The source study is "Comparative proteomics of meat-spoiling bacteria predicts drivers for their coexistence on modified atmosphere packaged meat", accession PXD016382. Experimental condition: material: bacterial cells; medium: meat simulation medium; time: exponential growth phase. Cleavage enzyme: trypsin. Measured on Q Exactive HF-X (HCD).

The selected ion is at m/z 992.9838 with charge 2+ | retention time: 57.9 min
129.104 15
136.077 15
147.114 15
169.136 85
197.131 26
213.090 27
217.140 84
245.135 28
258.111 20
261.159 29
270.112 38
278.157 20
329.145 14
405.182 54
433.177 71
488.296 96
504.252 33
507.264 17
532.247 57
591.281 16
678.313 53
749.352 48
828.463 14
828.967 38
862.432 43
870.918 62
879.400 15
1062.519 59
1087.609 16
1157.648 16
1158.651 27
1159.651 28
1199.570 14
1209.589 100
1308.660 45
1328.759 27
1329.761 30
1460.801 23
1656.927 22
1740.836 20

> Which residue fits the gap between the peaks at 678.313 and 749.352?
Peak-to-peak difference 71.039; matches alanine (A), residue mass 71.037.

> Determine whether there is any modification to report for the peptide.
The answer is no.

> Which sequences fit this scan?
IMPDGYVFAELASNTDNK [confident, 99%]

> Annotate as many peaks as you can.
1209.589 y11, 217.140 a2, 433.177 int PDGY, 870.918 y16++, 1062.519 y10, 532.247 int PDGYV, 678.313 y6, 749.352 y7, 1308.660 y12, 862.432 y8, 270.112 int PDG, 261.159 y2, 245.135 b2, 213.090 int PD, 1740.836 y16, 591.281 y5, 147.114 y1, 129.104 y1-H2O, 136.077 immonium Y